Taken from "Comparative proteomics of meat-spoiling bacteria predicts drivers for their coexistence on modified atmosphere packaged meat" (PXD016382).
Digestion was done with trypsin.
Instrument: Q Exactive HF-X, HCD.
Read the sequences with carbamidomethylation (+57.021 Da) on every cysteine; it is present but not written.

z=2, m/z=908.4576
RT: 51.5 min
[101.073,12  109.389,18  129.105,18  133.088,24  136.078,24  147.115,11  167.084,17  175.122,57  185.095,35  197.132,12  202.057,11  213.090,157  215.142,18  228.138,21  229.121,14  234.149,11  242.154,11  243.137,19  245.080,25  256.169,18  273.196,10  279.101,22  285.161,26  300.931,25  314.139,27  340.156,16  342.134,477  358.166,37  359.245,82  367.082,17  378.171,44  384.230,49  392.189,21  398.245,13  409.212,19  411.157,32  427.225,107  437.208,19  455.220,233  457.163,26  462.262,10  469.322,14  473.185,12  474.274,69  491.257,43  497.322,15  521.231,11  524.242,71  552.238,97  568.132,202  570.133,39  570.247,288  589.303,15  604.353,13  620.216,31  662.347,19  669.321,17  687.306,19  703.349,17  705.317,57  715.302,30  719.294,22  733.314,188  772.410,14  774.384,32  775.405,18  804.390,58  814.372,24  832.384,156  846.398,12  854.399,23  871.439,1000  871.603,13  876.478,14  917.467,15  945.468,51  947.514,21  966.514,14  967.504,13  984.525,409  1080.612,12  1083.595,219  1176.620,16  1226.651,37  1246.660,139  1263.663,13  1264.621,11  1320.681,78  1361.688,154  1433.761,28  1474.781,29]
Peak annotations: imm Y 136.078; y(1) 175.122; a(2) 185.095; b(2) 213.090; EI-CO internal 215.142; ID internal 229.121; EI internal 243.137; DE internal 245.080; DY internal 279.101; a(3) 314.139; DEI-H2O internal 340.156; b(3) 342.134; DEI internal 358.166; y(3) 359.245; DYV internal 378.171; IDY internal 392.189; a(4) 427.225; b(4)-H2O 437.208; b(4) 455.220; y(4) 474.274; IDYV internal 491.257; EIDY internal 521.231; b(5)-H2O 552.238; b(5) 570.247; y(5) 589.303; y(6) 703.349; a(6) 705.317; b(6)-H2O 715.302; b(6) 733.314; y(7) 774.384; a(7) 804.390; b(7)-H2O 814.372; b(7) 832.384; y(8) 871.439; b(8) 945.468; y(9)-H2O 966.514; y(9)-NH3 967.504; y(9) 984.525; y(10) 1083.595; y(11) 1246.660; y(12) 1361.688; y(13) 1474.781
Best match: PDEIDYVIPANDDAIR - 0.99
Chemical formula: C79H122N20O29 | Calculated mass: 1814.8687 Da | Precursor mass error: +17.6 ppm | Matched intensity: 79% | Backbone bonds with an ion: 13 of 15 | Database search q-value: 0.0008 | From protein: Small ribosomal subunit protein uS2 (rpsB, A0A1D2K665) | Taxon: Brochothrix thermosphacta | Measured neutral mass: 1814.901 Da